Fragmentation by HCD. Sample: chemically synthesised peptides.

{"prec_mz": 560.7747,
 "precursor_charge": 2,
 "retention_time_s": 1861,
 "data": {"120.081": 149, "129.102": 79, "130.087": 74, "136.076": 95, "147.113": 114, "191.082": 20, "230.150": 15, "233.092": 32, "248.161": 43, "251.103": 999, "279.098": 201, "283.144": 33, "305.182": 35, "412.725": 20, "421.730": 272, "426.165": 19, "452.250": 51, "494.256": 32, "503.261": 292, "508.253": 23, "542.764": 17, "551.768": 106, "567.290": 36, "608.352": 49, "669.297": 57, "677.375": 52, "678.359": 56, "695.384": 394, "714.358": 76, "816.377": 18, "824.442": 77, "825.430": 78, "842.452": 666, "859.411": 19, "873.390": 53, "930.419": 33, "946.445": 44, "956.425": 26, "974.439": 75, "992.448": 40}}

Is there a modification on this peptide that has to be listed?
No modifications to list.

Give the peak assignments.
{"120.081": "imm. F", "129.102": "y1-H2O", "130.087": "y1-NH3", "136.076": "imm. Y", "147.113": "y1", "230.150": "y2-H2O", "248.161": "y2", "251.103": "a2", "279.098": "b2", "305.182": "y3", "412.725": "y7-H2O++", "421.730": "y7++", "426.165": "b3", "452.250": "y4", "494.256": "y8-H2O++", "503.261": "y8++", "551.768": "p-H2O++", "608.352": "y5", "669.297": "b5", "677.375": "y6-H2O", "678.359": "y6-NH3", "695.384": "y6", "824.442": "y7-H2O", "825.430": "y7-NH3", "842.452": "y7", "873.390": "b7", "946.445": "a8", "956.425": "b8-H2O", "974.439": "b8"}

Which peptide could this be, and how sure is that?
1. DYFSRFGTK - 0.99

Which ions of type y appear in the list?
y1, y2, y3, y4, y5, y6, y7 and y8.